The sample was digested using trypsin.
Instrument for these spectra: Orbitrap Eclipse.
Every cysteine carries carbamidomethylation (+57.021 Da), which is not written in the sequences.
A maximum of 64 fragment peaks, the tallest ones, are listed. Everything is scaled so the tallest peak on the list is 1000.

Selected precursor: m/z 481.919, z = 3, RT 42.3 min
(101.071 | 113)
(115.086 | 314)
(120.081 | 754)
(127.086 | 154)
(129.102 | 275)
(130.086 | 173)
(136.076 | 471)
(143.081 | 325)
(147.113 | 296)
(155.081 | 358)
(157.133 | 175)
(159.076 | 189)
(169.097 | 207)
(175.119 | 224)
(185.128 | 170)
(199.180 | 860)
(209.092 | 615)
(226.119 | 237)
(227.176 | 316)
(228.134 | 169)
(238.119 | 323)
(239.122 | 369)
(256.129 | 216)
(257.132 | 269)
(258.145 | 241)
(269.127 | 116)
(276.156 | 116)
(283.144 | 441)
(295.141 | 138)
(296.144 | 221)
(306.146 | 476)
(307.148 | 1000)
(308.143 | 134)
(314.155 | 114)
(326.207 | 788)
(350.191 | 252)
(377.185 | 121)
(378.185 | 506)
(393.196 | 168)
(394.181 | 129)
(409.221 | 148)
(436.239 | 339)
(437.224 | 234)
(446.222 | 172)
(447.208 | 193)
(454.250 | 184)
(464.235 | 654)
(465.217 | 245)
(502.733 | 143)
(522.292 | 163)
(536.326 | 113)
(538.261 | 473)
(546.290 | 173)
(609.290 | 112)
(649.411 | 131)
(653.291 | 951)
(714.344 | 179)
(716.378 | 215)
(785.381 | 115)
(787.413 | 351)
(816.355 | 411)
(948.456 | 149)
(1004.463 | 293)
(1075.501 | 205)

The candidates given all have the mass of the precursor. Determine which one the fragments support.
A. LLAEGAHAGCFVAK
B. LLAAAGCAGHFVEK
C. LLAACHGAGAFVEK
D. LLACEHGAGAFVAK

Option B.

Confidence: 99%
Assigned peaks: imm F (120.08), y1-H2O (129.10), y1-NH3 (130.09), y1 (147.11), a2 (199.18), b2 (227.18), y2-H2O (258.15), y2 (276.16), y8-H2O++ (465.22), y9++ (502.73), y4 (522.29), y10++ (538.26), y12++ (609.29), y6 (716.38), y7 (787.41), y9 (1004.46), y10 (1075.50)